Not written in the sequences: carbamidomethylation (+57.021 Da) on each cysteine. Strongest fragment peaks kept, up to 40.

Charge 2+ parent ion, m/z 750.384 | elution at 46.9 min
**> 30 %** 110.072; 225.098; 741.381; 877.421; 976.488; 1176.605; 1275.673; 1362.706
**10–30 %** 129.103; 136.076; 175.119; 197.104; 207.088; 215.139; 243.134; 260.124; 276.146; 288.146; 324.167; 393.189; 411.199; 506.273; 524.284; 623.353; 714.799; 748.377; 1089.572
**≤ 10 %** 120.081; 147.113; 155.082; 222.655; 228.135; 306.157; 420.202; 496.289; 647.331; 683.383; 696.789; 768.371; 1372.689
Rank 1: HSVSIVETNLGMGR (0.99)
Modified residues: none
Molecular formula: C62H106N20O21S
Calculated monoisotopic mass: 1498.7562 Da
Matched intensity: 80%
Bond coverage: 10 of 13
Protein match: Rap guanine nucleotide exchange factor 2 (RAPGEF2, Q9Y4G8)
Observed mass: 1498.753 Da
Residues the ladder does not order: N9-L10, G11-G13
Marked peaks: 110.072 = imm H, 225.098 = b2+, 1176.605 = y11+, 1275.673 = y12+, 741.381 = parent-H2O++, 976.488 = y9+, 1362.706 = y13+, 877.421 = y8+, 324.167 = b3+, 1089.572 = y10+, 748.377 = y7+, 506.273 = b5-H2O+, 411.199 = b4+, 197.104 = a2+, 175.119 = y1+, 524.284 = b5+, 207.088 = b2-H2O+, 393.189 = b4-H2O+, 623.353 = b6+, 306.157 = b3-H2O+, 647.331 = y6+, 496.289 = a5+, 420.202 = y4+, 228.135 = int. NL

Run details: Sample organism: Homo sapiens. Sample conditions: material: kidney tissue; method: LC-MS/MS, Q Exactive HF. Peptides were produced with trypsin as the protease. Which fragmentation method? HCD.